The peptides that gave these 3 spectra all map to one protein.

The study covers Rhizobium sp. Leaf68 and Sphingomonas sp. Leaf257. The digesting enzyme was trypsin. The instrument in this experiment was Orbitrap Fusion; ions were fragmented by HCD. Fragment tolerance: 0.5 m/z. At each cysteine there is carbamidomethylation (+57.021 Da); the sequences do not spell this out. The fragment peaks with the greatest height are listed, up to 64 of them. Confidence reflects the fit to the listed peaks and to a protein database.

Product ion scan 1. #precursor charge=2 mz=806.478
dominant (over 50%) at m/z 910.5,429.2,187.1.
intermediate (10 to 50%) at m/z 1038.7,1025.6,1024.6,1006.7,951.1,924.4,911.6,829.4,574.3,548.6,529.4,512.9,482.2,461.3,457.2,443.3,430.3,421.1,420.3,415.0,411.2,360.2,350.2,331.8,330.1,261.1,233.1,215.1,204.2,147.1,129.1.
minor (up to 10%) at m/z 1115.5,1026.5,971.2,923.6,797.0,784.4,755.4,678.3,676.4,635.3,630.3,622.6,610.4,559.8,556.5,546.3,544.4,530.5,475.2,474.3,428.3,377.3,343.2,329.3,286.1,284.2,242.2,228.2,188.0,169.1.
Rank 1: IFVTLKPGVLDPQGK - 99%
Identified fragments: 129.1 y_1-H2O+ | 147.1 y_1+ | 187.1 y_2-NH3+ | 204.2 y_2+ | 261.1 b_2+ | 360.2 b_3+ | 411.2 y_4-H2O+ | 429.2 y_4+ | 430.3 y_4+ iso1 | 443.3 b_4-H2O+ | 461.3 b_4+ | 544.4 y_5+ | 546.3 a_5+ | 556.5 b_5-H2O+ | 574.3 b_5+ | 676.4 y_13++ | 910.5 y_9+ | 911.6 y_9+ iso1 | 1038.7 y_10+

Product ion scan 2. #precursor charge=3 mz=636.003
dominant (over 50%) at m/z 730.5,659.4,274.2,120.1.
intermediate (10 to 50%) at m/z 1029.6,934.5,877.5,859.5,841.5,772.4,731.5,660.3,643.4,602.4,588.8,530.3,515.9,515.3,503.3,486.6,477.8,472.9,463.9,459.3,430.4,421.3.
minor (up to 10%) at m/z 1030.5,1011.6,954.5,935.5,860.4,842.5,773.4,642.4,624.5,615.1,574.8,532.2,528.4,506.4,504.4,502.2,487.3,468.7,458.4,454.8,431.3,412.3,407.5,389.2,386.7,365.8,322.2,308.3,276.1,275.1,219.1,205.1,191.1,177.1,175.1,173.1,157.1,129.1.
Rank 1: AIHHALESLGFAGVNDVR - 99%
Identified fragments: 120.1 imm. F | 175.1 y_1+ | 274.2 y_2+ | 322.2 b_3+ | 365.8 y_7++ | 386.7 b_7++ | 389.2 y_3+ | 430.4 b_8++ | 459.3 b_4+ | 477.8 b_9-H2O++ | 486.6 b_9++ | 503.3 y_4+ | 504.4 y_4+ iso1 | 515.3 b_10++ | 530.3 b_5+ | 574.8 y_16+++ | 588.8 b_11++ | 602.4 y_5+ | 624.5 b_12++ | 642.4 y_6-NH3+ | 643.4 b_6+ | 659.4 y_6+ | 660.3 y_6+ iso1 | 730.5 y_7+ | 731.5 y_7+ iso1 | 772.4 b_7+ | 773.4 b_7+ iso1 | 841.5 b_8-H2O+ | 842.5 b_8-H2O+ iso1 | 859.5 b_8+ | 877.5 y_8+ | 934.5 y_9+ | 935.5 y_9+ iso1 | 954.5 b_9-H2O+ | 1011.6 b_10-H2O+ | 1029.6 b_10+ | 1030.5 b_10+ iso1

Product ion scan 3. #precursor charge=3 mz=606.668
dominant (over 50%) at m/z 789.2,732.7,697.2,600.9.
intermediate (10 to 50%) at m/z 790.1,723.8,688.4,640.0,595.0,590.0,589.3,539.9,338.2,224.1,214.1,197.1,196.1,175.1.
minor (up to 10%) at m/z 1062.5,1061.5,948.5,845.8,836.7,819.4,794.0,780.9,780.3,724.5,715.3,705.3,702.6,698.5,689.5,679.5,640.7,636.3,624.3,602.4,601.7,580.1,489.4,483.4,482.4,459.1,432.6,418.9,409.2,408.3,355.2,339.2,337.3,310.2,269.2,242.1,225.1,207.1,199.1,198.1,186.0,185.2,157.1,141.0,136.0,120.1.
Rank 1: QLLANTVIENYRVER - 99%
Identified fragments: 136.0 imm. Y | 157.1 y_1-H2O+ | 175.1 y_1+ | 214.1 a_2+ | 224.1 b_2-H2O+ | 242.1 b_2+ | 338.2 b_3-NH3+ | 355.2 b_3+ | 408.3 b_4-H2O+ | 539.9 y_8++ or b_10-H2O++ | 589.3 y_9++ | 600.9 parent-H2O+++ | 624.3 b_6-NH3+ | 640.0 y_10++ | 697.2 y_11++ | 705.3 y_5-NH3+ | 723.8 y_12-NH3++ or y_12-H2O++ | 732.7 y_12++ | 789.2 y_13++ | 819.4 y_6-NH3+ | 845.8 y_14++

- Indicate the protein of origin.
  Phosphoribosylformylglycinamidine synthase subunit PurS (purS, A0A147IT07, Sphingomonas sanguinis).

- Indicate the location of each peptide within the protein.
  IFVTLKPGVLDPQGK (5-19), AIHHALESLGFAGVNDVR (20-37), QLLANTVIENYRVER (61-75).

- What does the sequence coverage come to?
  Covered: 48 of 76 residues = 63%.